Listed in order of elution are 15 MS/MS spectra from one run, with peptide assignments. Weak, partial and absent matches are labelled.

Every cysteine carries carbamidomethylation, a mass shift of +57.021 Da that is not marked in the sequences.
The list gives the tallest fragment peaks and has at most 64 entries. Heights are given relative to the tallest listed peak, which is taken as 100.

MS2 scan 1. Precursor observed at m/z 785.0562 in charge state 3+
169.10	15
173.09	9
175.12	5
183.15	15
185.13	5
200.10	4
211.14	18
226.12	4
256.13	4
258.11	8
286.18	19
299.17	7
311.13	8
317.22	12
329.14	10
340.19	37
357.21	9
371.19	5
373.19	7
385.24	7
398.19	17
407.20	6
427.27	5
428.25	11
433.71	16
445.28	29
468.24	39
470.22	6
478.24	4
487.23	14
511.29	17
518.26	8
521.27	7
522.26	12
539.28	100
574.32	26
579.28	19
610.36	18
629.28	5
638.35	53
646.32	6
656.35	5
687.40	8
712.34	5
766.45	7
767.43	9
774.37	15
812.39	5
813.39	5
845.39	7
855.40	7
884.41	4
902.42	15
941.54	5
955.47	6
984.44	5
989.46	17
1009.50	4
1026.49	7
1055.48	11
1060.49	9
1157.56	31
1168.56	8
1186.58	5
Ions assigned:
m/z 518.26: y6
m/z 579.28: y14^2
m/z 629.28: y7-NH3
m/z 646.32: y7
m/z 774.37: y9
m/z 884.41: y11-H2O
m/z 902.42: y11
m/z 989.46: y12
m/z 1060.49: y13
m/z 1157.56: y14
Candidate: AVPFQNPQTAAAPASGAGAQGAEGGK
How sure: fairly confident, 90%
Modifications: none | Explained intensity: 16% | Bond coverage: 7 of 25 | Order taken from the database: A1-A12, G16-A17, G18-A19, G21-K26

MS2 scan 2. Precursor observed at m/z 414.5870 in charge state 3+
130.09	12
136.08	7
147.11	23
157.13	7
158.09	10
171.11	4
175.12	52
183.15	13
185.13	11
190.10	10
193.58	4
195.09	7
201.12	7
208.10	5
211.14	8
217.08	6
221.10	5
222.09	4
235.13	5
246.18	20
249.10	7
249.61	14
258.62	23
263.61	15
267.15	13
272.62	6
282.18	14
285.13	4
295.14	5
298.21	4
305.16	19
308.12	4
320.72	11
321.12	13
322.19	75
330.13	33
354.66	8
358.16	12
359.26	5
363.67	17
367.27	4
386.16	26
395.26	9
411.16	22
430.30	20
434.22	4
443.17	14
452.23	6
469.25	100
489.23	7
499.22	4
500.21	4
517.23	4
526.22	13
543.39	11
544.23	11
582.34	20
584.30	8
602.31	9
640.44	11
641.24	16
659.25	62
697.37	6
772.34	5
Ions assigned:
m/z 130.09: y1-NH3
m/z 147.11: y1
m/z 246.18: y2
m/z 320.72: y6^2
m/z 359.26: y3
m/z 430.30: y4
m/z 543.39: y5
m/z 584.30: b6-H2O
m/z 602.31: b6
m/z 640.44: y6
Candidate: IKTDGSPLAIVK
How sure: fairly confident, 90%
Modifications: none | Explained intensity: 14% | Bond coverage: 6 of 11 | Order taken from the database: I1-S6

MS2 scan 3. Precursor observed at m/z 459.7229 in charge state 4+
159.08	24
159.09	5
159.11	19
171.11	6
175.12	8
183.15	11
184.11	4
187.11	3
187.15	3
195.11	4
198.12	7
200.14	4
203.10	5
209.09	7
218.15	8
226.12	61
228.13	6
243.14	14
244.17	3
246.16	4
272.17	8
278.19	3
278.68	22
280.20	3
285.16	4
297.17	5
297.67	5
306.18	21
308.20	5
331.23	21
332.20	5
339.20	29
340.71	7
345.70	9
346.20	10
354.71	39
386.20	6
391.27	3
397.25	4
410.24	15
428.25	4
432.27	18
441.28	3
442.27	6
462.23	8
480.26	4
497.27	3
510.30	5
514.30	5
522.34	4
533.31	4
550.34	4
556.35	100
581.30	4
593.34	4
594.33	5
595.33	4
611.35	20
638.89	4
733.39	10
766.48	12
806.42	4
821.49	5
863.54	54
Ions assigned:
m/z 159.09: immonium W
m/z 175.12: y1
m/z 203.10: a2
m/z 272.17: y2
Candidate: TEPLPADHPYWQEPR
How sure: tentative, 60%
Alternative assignments: another sequence or form - tentative, 40%
Probably mixed in: TGLNKPPIPQLAK [z=3] - b2 159.08, y2 218.15, y3 331.23, b4 386.20, b5 514.30, y5 556.35, b6 611.35, y7 766.48, b8 821.49, y8 863.54

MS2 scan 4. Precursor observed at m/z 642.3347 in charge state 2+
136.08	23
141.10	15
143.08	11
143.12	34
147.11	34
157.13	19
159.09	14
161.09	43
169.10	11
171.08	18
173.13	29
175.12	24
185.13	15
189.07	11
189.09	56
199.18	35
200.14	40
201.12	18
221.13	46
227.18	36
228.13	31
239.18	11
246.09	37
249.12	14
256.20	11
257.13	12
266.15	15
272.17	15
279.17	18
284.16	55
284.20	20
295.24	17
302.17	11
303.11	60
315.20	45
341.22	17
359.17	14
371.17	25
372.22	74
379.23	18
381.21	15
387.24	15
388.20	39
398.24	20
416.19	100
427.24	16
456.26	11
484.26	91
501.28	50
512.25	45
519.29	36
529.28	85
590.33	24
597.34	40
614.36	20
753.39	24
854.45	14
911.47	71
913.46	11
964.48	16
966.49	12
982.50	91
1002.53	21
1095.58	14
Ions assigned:
m/z 136.08: immonium Y
m/z 147.11: y1
m/z 161.09: a2
m/z 171.08: b2-H2O
m/z 189.09: b2
m/z 200.14: y2-H2O
m/z 201.12: y2-NH3
m/z 284.16: b3-H2O
m/z 302.17: b3
m/z 315.20: y3
m/z 372.22: y4
m/z 519.29: y5
m/z 590.33: y6
m/z 753.39: y7
m/z 854.45: y8
m/z 911.47: y9
m/z 964.48: y10-H2O
m/z 982.50: y10
m/z 1095.58: y11
Candidate: TSIAGTYAFGPAK
How sure: confident, 99%
Modifications: none | Explained intensity: 37% | Bond coverage: 10 of 12 | Order taken from the database: T1-S2, P11-A12

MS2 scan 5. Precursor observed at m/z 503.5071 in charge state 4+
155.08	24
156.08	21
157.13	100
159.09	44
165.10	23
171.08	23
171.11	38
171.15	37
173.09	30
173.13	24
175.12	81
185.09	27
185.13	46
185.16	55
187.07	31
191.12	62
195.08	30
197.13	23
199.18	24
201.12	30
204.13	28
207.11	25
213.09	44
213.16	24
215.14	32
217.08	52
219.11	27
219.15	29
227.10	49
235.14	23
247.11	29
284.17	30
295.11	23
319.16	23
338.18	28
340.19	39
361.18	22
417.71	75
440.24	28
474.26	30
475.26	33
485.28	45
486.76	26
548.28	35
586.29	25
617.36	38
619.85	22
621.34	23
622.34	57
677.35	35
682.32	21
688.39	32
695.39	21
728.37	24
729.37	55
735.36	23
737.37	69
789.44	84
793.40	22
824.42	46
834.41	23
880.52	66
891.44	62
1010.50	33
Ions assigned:
m/z 159.09: immonium W
m/z 175.12: y1
m/z 217.08: b2
m/z 440.24: y4
m/z 735.36: y12^2
m/z 824.42: y7
m/z 1010.50: y8
Candidate: TDVLIGQHHWPTWGHAR
How sure: fairly confident, 90%
Modifications: none | Explained intensity: 13% | Bond coverage: 6 of 16 | Order taken from the database: T1-D2, V3-I5, G6-H9, P11-W13, G14-A16

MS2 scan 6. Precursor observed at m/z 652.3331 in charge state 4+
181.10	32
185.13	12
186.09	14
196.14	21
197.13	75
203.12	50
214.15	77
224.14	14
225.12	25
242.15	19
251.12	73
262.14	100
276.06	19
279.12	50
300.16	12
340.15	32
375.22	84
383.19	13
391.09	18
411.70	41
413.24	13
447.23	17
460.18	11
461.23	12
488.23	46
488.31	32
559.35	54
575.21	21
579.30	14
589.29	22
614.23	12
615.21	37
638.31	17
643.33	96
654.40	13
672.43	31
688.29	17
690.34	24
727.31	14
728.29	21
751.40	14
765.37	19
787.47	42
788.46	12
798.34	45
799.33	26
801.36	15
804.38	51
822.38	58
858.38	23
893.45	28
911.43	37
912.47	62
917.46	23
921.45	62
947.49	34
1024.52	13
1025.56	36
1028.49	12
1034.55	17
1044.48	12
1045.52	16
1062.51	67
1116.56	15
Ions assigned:
m/z 300.16: internal-LDA
m/z 383.19: b7^2
m/z 411.70: b8^2
m/z 461.23: b9^2
m/z 579.30: b5
m/z 589.29: y5
m/z 690.34: y6
m/z 765.37: b7
m/z 804.38: y7
m/z 822.38: b8
m/z 893.45: b18-NH3^2
m/z 912.47: y18-H2O^2
m/z 917.46: y8
m/z 921.45: b9
m/z 1028.49: y9-NH3
m/z 1034.55: b10
m/z 1045.52: y9
m/z 1116.56: y10
Candidate: RHGLDADGVIGQGTLAQLNTTPSER
How sure: fairly confident, 90%
Modifications: none | Explained intensity: 24% | Bond coverage: 11 of 24 | Order taken from the database: R1-D5, A6-D7, G11-L15, T21-R25

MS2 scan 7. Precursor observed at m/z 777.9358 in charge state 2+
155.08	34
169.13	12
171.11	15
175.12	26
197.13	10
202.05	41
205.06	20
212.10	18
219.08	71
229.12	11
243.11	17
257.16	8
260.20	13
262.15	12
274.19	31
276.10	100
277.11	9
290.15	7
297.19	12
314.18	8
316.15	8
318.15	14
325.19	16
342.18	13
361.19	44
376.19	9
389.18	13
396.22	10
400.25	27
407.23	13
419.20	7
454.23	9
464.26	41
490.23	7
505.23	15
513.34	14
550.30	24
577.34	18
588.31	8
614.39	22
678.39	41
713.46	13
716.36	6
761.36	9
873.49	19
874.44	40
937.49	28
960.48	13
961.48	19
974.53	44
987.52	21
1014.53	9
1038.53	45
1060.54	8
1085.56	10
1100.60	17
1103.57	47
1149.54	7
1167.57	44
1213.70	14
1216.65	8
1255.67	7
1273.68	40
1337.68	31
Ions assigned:
m/z 175.12: y1
m/z 243.11: b3
m/z 314.18: a4
m/z 342.18: b4
m/z 716.36: y6
m/z 874.44: y8
m/z 987.52: y9
m/z 1100.60: y10
m/z 1213.70: y11
Candidate: GANVLLLGTEQGVQR
How sure: fairly confident, 90%
Modifications: none | Explained intensity: 12% | Bond coverage: 7 of 14 | Order taken from the database: G1-N3, G8-T9, E10-Q14
Probably mixed in: AM(+15.99)GLETCVTLGM(+15.99)LK [z=2] - b2 219.08, y2 260.20, b3 276.10, b4 389.18, y3 407.23, y4 464.26, y5 577.34, y6 678.39, y8 937.49, y9 1038.53, y10 1167.57, y12 1337.68

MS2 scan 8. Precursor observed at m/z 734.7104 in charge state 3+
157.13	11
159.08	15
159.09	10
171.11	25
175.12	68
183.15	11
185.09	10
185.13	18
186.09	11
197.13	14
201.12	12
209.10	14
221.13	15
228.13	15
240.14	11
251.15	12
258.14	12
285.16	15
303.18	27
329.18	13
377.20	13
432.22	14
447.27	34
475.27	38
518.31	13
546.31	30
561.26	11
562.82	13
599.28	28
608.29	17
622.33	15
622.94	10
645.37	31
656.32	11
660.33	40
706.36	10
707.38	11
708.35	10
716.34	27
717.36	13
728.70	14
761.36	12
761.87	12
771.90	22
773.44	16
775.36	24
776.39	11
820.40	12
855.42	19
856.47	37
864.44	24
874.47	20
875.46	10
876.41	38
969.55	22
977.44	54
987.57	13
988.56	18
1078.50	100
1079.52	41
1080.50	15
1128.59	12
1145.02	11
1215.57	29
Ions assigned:
m/z 171.11: internal-AV
m/z 175.12: y1
m/z 197.13: a2
m/z 209.10: internal-HA
m/z 228.13: internal-VQ
m/z 251.15: internal-LH
m/z 303.18: y3
m/z 329.18: internal-VQT
m/z 432.22: y4
m/z 447.27: a4
m/z 475.27: b4
m/z 518.31: a5
m/z 546.31: b5
m/z 561.26: y5
m/z 562.82: b10^2
m/z 599.28: y11-H2O^2
m/z 608.29: y11^2
m/z 645.37: b6
m/z 656.32: y12-NH3^2
m/z 660.33: y6
m/z 706.36: y13-H2O^2
m/z 728.70: prec-H2O^3
m/z 771.90: b14^2
m/z 773.44: b7
m/z 775.36: y7
m/z 820.40: y15-NH3^2
m/z 855.42: y16-H2O^2
m/z 856.47: b8-H2O
m/z 864.44: y16^2
m/z 874.47: b8
m/z 876.41: y8
m/z 969.55: b9-H2O
m/z 977.44: y9
m/z 987.57: b9
m/z 1078.50: y10
m/z 1215.57: y11
Candidate: (-17.03)-QLLHAVQTLHTTTDVEEGAR
How sure: confident, 99%
Modifications: cyclisation to pyroglutamate on the N-terminus | Explained intensity: 70% | Bond coverage: 15 of 19 | Order taken from the database: Q1-H4, G18-A19

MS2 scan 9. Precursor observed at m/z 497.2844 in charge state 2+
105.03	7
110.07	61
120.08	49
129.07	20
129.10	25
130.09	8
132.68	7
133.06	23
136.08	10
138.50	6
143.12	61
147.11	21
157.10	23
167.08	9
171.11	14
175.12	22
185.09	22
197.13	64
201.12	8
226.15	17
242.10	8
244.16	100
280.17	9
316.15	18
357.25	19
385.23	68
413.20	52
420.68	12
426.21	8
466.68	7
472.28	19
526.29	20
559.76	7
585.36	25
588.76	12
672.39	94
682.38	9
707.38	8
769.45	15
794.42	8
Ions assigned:
m/z 129.10: y1-H2O
m/z 130.09: y1-NH3
m/z 147.11: y1
m/z 157.10: internal-PS-CO
m/z 167.08: internal-PS-H2O
m/z 185.09: internal-PS
m/z 197.13: a2
m/z 201.12: internal-SL
m/z 226.15: y2-H2O
m/z 244.16: y2
m/z 316.15: internal-SLD
m/z 357.25: y3
m/z 385.23: y7^2
m/z 413.20: internal-PSLD
m/z 472.28: y4
m/z 526.29: internal-PSLDL
m/z 585.36: y5
m/z 672.39: y6
m/z 769.45: y7
Candidate: (-17.03)-QIPSLDLPK
How sure: confident, 99%
Modifications: cyclisation to pyroglutamate on the N-terminus | Explained intensity: 63% | Bond coverage: 7 of 8 | Order taken from the database: Q1-I2

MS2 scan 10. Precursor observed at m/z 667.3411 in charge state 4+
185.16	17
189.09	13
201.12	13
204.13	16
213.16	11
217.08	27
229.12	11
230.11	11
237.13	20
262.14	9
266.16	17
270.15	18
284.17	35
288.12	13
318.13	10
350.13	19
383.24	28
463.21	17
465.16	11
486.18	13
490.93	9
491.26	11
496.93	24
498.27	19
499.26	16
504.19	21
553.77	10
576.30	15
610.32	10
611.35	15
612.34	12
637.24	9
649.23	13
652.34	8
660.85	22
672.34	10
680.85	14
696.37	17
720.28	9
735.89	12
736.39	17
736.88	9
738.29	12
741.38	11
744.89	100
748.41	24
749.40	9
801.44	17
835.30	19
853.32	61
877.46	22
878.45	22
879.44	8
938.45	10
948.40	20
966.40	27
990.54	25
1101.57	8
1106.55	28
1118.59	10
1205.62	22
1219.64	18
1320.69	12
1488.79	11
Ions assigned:
m/z 185.16: internal-IV-CO
m/z 189.09: a2
m/z 201.12: internal-DI-CO
m/z 213.16: internal-IV
m/z 217.08: b2
m/z 229.12: internal-DI
m/z 230.11: internal-TQ
m/z 237.13: internal-VH
m/z 266.16: y2-H2O
m/z 270.15: internal-PAT
m/z 284.17: y2
m/z 288.12: internal-DTA
m/z 318.13: b3
m/z 350.13: internal-ADY
m/z 383.24: y3
m/z 465.16: internal-DYAD
m/z 486.18: b5-H2O
m/z 496.93: y13^3
m/z 498.27: y4
m/z 504.19: b5
m/z 610.32: y10^2
m/z 611.35: y5
m/z 612.34: internal-PATTQL
m/z 652.34: y11-NH3^2
m/z 660.85: y11^2
m/z 696.37: y12^2
m/z 720.28: b7-H2O
m/z 735.89: y13-H2O^2
m/z 736.39: y13-NH3^2
m/z 738.29: b7
m/z 744.89: y13^2
m/z 748.41: y6
m/z 801.44: y14^2
m/z 835.30: b8-H2O
m/z 853.32: b8
m/z 877.46: y7
m/z 948.40: b9-H2O
m/z 966.40: b9
m/z 990.54: y8
m/z 1101.57: y9-NH3
m/z 1118.59: y9
m/z 1219.64: y10
m/z 1320.69: y11
m/z 1488.79: y13
Candidate: TDTADYADIVLPATTQLEHIDVHK
How sure: confident, 99%
Modifications: none | Explained intensity: 76% | Bond coverage: 19 of 23 | Order taken from the database: T1-D2, A4-D5, Y6-A7, H23-K24

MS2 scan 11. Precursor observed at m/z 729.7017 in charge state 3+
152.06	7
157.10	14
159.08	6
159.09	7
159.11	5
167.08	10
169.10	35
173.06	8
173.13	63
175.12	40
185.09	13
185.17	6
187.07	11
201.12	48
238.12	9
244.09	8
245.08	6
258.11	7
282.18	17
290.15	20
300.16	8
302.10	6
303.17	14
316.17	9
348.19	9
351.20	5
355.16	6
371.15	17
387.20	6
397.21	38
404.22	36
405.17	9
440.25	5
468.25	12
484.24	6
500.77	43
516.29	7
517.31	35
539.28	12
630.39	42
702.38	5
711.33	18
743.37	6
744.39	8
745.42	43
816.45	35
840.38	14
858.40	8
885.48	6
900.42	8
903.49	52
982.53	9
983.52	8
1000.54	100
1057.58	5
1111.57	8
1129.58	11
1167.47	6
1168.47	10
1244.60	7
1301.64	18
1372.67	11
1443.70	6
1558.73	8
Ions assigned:
m/z 157.10: internal-PS-CO
m/z 159.08: internal-SA
m/z 167.08: internal-PS-H2O
m/z 169.10: internal-PA
m/z 173.06: internal-GD
m/z 173.13: a2
m/z 175.12: y1
m/z 185.09: internal-PS
m/z 187.07: internal-DA
m/z 201.12: b2
m/z 244.09: internal-AGD
m/z 245.08: internal-DE
m/z 258.11: internal-DAA
m/z 282.18: internal-PAI
m/z 300.16: internal-AID
m/z 302.10: internal-GDE
m/z 303.17: y2
m/z 316.17: internal-FPA
m/z 348.19: b3
m/z 387.20: y3-NH3
m/z 397.21: internal-PAID
m/z 404.22: y3
m/z 468.25: internal-PAIDA
m/z 484.24: internal-PSADL
m/z 500.77: y9^2
m/z 516.29: b5
m/z 517.31: y4
m/z 539.28: internal-PAIDAA
m/z 630.39: y5
m/z 744.39: b7
m/z 745.42: y6
m/z 816.45: y7
m/z 885.48: y8-H2O
m/z 903.49: y8
m/z 982.53: y9-H2O
m/z 983.52: y9-NH3
m/z 1000.54: y9
m/z 1111.57: y10-H2O
m/z 1129.58: y10
m/z 1244.60: y11
m/z 1301.64: y12
m/z 1372.67: y13
m/z 1443.70: y14
m/z 1558.73: y15
Candidate: SLFPAIDAAGDEPSADLLTQR
How sure: confident, 99%
Modifications: none | Explained intensity: 84% | Bond coverage: 18 of 20 | Order taken from the database: S1-L2, P4-A5

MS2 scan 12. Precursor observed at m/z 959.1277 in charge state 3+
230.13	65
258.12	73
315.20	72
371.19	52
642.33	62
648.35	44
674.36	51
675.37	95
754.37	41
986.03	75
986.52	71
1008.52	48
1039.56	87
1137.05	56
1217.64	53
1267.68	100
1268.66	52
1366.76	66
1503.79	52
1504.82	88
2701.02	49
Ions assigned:
m/z 230.13: a2
m/z 258.12: b2
m/z 371.19: internal-VAAE
m/z 642.33: y5
m/z 675.37: y13-NH3^2
m/z 986.03: y19^2
m/z 1039.56: y10
m/z 1267.68: y12
m/z 1366.76: y13
m/z 1503.79: y14
Candidate: WAWCDDAPVAAEHVVEGGAVLPSPWR
How sure: fairly confident, 90%
Modifications: only the fixed ones | Explained intensity: 54% | Bond coverage: 7 of 25 | Order taken from the database: W1-A2, W3-A7, P8-E12, V15-E16, G17-L21, P22-R26

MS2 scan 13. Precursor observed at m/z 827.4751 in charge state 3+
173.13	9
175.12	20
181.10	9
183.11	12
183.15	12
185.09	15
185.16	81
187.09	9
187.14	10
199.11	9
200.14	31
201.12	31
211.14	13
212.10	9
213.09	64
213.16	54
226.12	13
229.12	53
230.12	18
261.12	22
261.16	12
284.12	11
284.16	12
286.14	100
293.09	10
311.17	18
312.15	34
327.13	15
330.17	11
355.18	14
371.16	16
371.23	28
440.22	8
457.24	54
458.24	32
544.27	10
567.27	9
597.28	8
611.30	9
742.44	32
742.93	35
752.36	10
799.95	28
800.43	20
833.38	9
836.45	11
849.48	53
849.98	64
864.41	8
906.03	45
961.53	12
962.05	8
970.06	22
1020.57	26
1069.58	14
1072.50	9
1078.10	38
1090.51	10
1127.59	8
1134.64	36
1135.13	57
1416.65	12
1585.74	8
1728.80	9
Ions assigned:
m/z 175.12: y1
m/z 185.16: a2
m/z 213.16: b2
m/z 312.15: internal-LDT-H2O
m/z 330.17: internal-LDT
m/z 742.44: y14^2
m/z 799.95: y15^2
m/z 849.48: y16^2
m/z 849.98: y16^2 iso1
m/z 906.03: y17^2
m/z 961.53: y18-NH3^2
m/z 970.06: y18^2
m/z 1020.57: y19^2
m/z 1069.58: y20-NH3^2
m/z 1078.10: y20^2
m/z 1134.64: y21^2
Candidate: LVLDTQIVDLSEIARPLGASLTR
How sure: fairly confident, 90%
Modifications: none | Explained intensity: 38% | Bond coverage: 9 of 22 | Order taken from the database: L1-V2, L10-T22

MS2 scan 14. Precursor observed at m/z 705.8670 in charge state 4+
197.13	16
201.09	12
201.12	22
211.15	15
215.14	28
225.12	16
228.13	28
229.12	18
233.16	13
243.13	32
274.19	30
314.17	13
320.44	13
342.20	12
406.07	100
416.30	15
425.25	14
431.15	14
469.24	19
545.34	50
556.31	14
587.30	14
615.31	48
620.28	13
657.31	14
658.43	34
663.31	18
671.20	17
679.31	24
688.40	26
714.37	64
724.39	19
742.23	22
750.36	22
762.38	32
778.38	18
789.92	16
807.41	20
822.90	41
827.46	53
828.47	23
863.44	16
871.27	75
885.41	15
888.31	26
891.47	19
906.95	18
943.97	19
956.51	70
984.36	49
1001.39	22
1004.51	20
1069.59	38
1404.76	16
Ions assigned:
m/z 416.30: y3
m/z 545.34: y4
m/z 587.30: b6
m/z 658.43: y5
m/z 750.36: b7
m/z 822.90: b14^2
m/z 863.44: b8
m/z 943.97: b16^2
m/z 1404.76: y11
Candidate: KGAVCAYLETWHLDIEEFLELRK
How sure: fairly confident, 90%
Modifications: only the fixed ones | Explained intensity: 16% | Bond coverage: 9 of 22 | Order taken from the database: K1-A6, E9-H12, L13-D14, I15-E16, E17-F18, L21-K23

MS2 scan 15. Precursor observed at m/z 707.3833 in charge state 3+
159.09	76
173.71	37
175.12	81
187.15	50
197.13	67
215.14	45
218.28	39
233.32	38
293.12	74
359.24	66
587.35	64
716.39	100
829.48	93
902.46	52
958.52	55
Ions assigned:
m/z 175.12: y1
m/z 187.15: internal-LT-CO
m/z 197.13: internal-PV
m/z 215.14: internal-LT
m/z 293.12: b2
m/z 359.24: y3
m/z 587.35: y5
m/z 716.39: y6
m/z 829.48: y7
m/z 902.46: b8
m/z 958.52: y8
Candidate: YELTQAPVLFELELDALR
How sure: fairly confident, 90%
Modifications: none | Explained intensity: 80% | Bond coverage: 8 of 17 | Order taken from the database: Y1-E2, L3-V8, L9-F10, L14-D15, A16-L17

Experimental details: This sample is of Cupriavidus metallidurans CH34 origin. Digestion of the proteins employed trypsin. Peptides were fragmented with HCD and the spectra were recorded on Orbitrap Exploris 480.